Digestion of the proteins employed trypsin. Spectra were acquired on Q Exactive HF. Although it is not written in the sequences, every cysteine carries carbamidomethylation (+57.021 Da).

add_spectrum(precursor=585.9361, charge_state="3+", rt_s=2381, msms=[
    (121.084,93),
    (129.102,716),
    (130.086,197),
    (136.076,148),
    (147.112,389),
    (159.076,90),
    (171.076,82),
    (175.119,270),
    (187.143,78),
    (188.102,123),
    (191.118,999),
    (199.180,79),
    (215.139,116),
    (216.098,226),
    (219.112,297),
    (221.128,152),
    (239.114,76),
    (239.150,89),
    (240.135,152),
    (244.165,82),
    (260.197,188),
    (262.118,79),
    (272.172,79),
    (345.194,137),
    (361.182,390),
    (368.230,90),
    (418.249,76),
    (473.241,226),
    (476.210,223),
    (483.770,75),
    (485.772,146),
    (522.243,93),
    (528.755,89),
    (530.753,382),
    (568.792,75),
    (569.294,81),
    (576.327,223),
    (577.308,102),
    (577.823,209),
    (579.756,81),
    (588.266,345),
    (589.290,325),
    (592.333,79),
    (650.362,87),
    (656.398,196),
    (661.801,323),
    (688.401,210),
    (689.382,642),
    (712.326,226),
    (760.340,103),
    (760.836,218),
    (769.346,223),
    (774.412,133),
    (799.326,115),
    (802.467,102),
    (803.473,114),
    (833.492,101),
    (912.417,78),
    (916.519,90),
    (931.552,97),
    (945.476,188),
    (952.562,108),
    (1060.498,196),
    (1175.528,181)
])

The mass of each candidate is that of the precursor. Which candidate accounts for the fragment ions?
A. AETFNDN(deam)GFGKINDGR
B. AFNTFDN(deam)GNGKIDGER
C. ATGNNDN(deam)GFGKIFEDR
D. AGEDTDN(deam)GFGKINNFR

B. Ion types: b and y; matched: 1 for A, 15 for B, 1 for C and 1 for D.

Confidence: very strong
Peak identities: 175.119 y1+ +R | 361.182 y3+ +GE | 476.210 y4+ +D | 589.290 y5+ +I | 774.412 y7+ +GK | 945.476 y9+ +GN | 473.241 y9++ | 1060.498 y10+ +N(deam) | 530.753 y10++ | 1175.528 y11+ +D | 588.266 y11++ | 661.801 y12++ +F | 712.326 y13++ +T | 769.346 y14++ +N | 219.112 b2+ +AF | 522.243 y10-NH3++ | 579.756 y11-NH3++ | 760.340 y14-H2O++ | 760.836 y14-NH3++ | 191.118 a2+ | 188.102 internal-NT-CO | 216.098 internal-NT | 262.118 internal-FN